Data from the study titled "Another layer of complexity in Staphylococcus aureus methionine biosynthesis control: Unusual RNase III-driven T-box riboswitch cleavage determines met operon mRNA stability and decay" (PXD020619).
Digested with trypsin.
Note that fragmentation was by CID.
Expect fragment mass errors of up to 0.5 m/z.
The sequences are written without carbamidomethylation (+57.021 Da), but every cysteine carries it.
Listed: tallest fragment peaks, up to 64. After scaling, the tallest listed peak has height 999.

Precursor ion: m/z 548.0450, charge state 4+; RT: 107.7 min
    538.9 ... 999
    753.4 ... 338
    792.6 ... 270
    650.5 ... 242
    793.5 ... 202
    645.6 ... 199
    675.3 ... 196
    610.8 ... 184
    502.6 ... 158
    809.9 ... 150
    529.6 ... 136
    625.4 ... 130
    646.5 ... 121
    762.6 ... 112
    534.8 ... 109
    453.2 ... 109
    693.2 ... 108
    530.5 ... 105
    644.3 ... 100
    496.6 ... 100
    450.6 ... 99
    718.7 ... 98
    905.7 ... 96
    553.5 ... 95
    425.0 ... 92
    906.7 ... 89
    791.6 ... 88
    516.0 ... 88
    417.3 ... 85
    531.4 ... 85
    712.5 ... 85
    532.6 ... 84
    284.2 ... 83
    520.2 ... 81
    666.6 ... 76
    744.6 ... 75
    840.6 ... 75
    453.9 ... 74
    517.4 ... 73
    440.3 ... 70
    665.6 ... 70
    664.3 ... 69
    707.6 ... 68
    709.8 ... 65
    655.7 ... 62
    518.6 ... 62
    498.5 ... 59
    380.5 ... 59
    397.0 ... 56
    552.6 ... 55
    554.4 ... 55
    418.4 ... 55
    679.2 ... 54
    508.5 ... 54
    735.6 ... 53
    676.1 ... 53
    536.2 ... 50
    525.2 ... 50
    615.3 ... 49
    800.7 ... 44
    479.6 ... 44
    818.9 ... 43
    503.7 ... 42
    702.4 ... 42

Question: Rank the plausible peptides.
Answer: AK(+8)HPFEQFNLESSLIDAVK(+8)
P(correct): 0.99
Lower-ranked matches: none in contention

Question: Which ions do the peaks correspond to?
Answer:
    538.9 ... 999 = n/a
    753.4 ... 338 = y7
    792.6 ... 270 = n/a
    650.5 ... 242 = n/a
    793.5 ... 202 = n/a
    645.6 ... 199 = n/a
    675.3 ... 196 = b11++
    610.8 ... 184 = n/a
    502.6 ... 158 = n/a
    809.9 ... 150 = n/a
    529.6 ... 136 = n/a
    625.4 ... 130 = n/a
    646.5 ... 121 = n/a
    762.6 ... 112 = b13++
    534.8 ... 109 = n/a
    453.2 ... 109 = n/a
    693.2 ... 108 = n/a
    530.5 ... 105 = n/a
    644.3 ... 100 = n/a
    496.6 ... 100 = n/a
    450.6 ... 99 = n/a
    718.7 ... 98 = n/a
    905.7 ... 96 = n/a
    553.5 ... 95 = y5
    425.0 ... 92 = n/a
    906.7 ... 89 = n/a
    791.6 ... 88 = n/a
    516.0 ... 88 = n/a
    417.3 ... 85 = n/a
    531.4 ... 85 = n/a
    712.5 ... 85 = n/a
    532.6 ... 84 = n/a
    284.2 ... 83 = n/a
    520.2 ... 81 = n/a
    666.6 ... 76 = n/a
    744.6 ... 75 = n/a
    840.6 ... 75 = y8
    453.9 ... 74 = n/a
    517.4 ... 73 = n/a
    440.3 ... 70 = y4
    665.6 ... 70 = n/a
    664.3 ... 69 = n/a
    707.6 ... 68 = n/a
    709.8 ... 65 = n/a
    655.7 ... 62 = n/a
    518.6 ... 62 = n/a
    498.5 ... 59 = n/a
    380.5 ... 59 = n/a
    397.0 ... 56 = n/a
    552.6 ... 55 = n/a
    554.4 ... 55 = n/a
    418.4 ... 55 = n/a
    679.2 ... 54 = n/a
    508.5 ... 54 = n/a
    735.6 ... 53 = y7-H2O
    676.1 ... 53 = n/a
    536.2 ... 50 = n/a
    525.2 ... 50 = n/a
    615.3 ... 49 = n/a
    800.7 ... 44 = n/a
    479.6 ... 44 = n/a
    818.9 ... 43 = n/a
    503.7 ... 42 = n/a
    702.4 ... 42 = n/a

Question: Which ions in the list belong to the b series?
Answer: b11 and b13.